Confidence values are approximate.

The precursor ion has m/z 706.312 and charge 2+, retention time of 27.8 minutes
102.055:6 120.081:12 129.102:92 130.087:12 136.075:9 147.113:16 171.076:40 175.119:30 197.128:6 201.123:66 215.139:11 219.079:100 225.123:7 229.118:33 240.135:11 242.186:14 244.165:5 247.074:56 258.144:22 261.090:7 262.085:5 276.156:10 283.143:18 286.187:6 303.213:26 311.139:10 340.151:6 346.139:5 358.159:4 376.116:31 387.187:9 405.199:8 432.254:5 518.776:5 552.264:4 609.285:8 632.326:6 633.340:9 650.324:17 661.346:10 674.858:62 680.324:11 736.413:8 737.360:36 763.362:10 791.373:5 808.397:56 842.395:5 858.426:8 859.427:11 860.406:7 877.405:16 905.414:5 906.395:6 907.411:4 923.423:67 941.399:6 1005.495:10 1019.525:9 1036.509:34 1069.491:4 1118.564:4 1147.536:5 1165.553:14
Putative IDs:
  DMELDASSMEKR - 99%
Modified residues: none | Monoisotopic mass: 1410.6119 Da | Explained intensity: 57% | Stretches of unproven order: D1-M2, S8-M9
Fragment annotation:
102.055	imm. E
175.119	y1
201.123	LD-28 internal
219.079	a2
229.118	LD internal
240.135	EK-18 internal
247.074	b2
258.144	EK internal
261.090	ME internal
286.187	y2-17
303.213	y2
340.151	ELD-18 internal
358.159	ELD internal
376.116	b3
387.187	LDAS internal
432.254	y3
650.324	y5
737.360	y6
791.373	y7-17
808.397	y7
905.414	y8-18
906.395	y8-17
923.423	y8
1036.509	y9
1147.536	y10-18
1165.553	y10

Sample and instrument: Experimental condition: run type: standard. Fragmentation: HCD. The peptides are synthetic standards.